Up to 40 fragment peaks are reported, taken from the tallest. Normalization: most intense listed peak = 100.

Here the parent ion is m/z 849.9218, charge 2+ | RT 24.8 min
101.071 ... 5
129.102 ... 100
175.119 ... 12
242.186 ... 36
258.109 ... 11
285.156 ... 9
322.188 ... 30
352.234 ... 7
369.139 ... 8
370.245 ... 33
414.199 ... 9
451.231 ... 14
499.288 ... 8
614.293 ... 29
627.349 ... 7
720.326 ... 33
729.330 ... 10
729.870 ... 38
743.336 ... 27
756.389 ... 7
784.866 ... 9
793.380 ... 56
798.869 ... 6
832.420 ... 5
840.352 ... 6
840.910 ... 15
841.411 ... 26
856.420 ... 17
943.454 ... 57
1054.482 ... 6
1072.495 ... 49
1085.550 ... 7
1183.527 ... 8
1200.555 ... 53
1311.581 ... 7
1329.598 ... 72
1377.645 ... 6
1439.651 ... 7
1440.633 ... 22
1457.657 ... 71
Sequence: LKQEQESLEYEFR 99%
PTMs: none; Molecular formula: C75H115N19O26; Calculated monoisotopic mass: 1697.8261 Da; Precursor mass error: +1.8 ppm; Share of listed intensity explained: 81%; Taxon: Cellulophaga lytica; Measured neutral mass: 1697.829 Da
Annotation: {"101.071": "Imm-Q", "175.119": "y1", "242.186": "b2", "258.109": "internal QE", "322.188": "y2", "352.234": "b3-H2O", "370.245": "b3", "451.231": "y3", "499.288": "b4", "614.293": "y4", "627.349": "b5", "720.326": "y11-H2O^2+", "729.330": "y11^2+", "743.336": "y5", "756.389": "b6", "784.866": "y12-NH3^2+", "793.380": "y12^2+", "840.910": "p-H2O^2+", "841.411": "p-NH3^2+", "856.420": "y6", "943.454": "y7", "1054.482": "y8-H2O", "1072.495": "y8", "1085.550": "b9", "1183.527": "y9-NH3", "1200.555": "y9", "1311.581": "y10-H2O", "1329.598": "y10", "1377.645": "b11", "1439.651": "y11-H2O", "1440.633": "y11-NH3", "1457.657": "y11"}

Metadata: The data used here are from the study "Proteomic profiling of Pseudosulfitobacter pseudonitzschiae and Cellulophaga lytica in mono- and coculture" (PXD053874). The study's record names Cellulophaga lytica and Pseudosulfitobacter pseudonitzschiae. Cells harvested from RMAR agar plates, lysed in SDS/DTT buffer by sonication, digested using protein aggregation capture on microparticles; nano-LC (nLC1000) Orbitrap Exploris 480 data-dependent MS/MS, label-free quantification with MaxQuant. The sample: material: cells from agar colonies; medium: RMAR agar (1.2% agar). The proteins had been digested by trypsin. Measured on Orbitrap Exploris 480 (HCD).